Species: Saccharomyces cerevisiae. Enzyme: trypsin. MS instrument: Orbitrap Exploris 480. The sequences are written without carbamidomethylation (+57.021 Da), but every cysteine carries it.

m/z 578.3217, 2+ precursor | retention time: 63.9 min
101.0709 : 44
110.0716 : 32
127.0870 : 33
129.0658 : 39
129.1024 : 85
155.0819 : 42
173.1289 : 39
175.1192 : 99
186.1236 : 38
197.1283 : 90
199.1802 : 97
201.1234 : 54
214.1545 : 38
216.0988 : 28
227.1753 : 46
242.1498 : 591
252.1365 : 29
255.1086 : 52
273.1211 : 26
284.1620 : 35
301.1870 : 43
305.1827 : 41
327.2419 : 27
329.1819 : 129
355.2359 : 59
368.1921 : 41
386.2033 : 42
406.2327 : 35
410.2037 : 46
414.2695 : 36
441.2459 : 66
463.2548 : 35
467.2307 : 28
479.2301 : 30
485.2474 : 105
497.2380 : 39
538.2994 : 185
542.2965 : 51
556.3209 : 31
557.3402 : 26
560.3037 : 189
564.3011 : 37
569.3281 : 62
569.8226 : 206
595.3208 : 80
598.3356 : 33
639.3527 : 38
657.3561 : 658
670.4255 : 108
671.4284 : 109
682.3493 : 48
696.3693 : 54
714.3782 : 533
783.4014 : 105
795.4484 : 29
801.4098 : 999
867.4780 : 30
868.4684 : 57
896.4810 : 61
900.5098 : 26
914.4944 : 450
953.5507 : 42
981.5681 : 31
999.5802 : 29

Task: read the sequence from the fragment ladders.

A neutral mass of 1154.629 Da follows from the precursor at m/z 578.3217 with charge 2+.

Reading the y ions from the C-terminus, with water plus a proton (19.018) as the start:
y(n) 305.1827: +286.1649 = a gap (residues unknown)
y(n) 406.2327: +101.0500 = T
y(n) 463.2548: +57.0221 = G
y(n) 560.3037: +97.0489 = P
y(n) 657.3561: +97.0524 = P
y(n) 714.3782: +57.0221 = G
y(n) 801.4098: +87.0316 = S
y(n) 914.4944: +113.0846 = L/I
Gap between the last y ion and the whole peptide (MH+): 241.14 = a gap that fits L/I + Q (order open)

b series, N-terminal residue first, counted from a proton (1.007):
b(n) 129.0658: +128.0585 = a gap that fits Q, or A + G (order open)
b(n) 242.1498: +113.0840 = L/I
b(n) 355.2359: +113.0861 = L/I

Putting the steps together: <gap 128.0585>LLSGPPGT<gap 286.1649>. This is not a full sequence. I and L are not distinguished.

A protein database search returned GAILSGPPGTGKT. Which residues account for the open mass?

128.0585 Da is GA, whose residues add up to 128.059.
286.1649 Da is GKT, whose residues add up to 286.164.
Peptide mass: 1154.630 Da (calculated).

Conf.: 0.99
Annotation: {"101.0709": "a2+", "127.0870": "GP-CO internal", "129.0658": "b2+", "155.0819": "GP internal", "173.1289": "LS-CO internal", "186.1236": "GK internal", "199.1802": "IL-CO internal", "201.1234": "LS internal", "214.1545": "a3+", "216.0988": "GTG internal", "227.1753": "IL internal", "242.1498": "b3+", "252.1365": "GPP internal", "305.1827": "y3+", "327.2419": "a4+", "329.1819": "y7++", "355.2359": "b4+", "406.2327": "y4+", "410.2037": "PPGTG internal", "441.2459": "PGTGK internal", "463.2548": "y5+", "538.2994": "PPGTGK internal", "542.2965": "y6-H2O+", "560.3037": "y6+", "657.3561": "y7+", "696.3693": "y8-H2O+", "714.3782": "y8+", "783.4014": "y9-H2O+", "801.4098": "y9+", "896.4810": "y10-H2O+", "914.4944": "y10+"}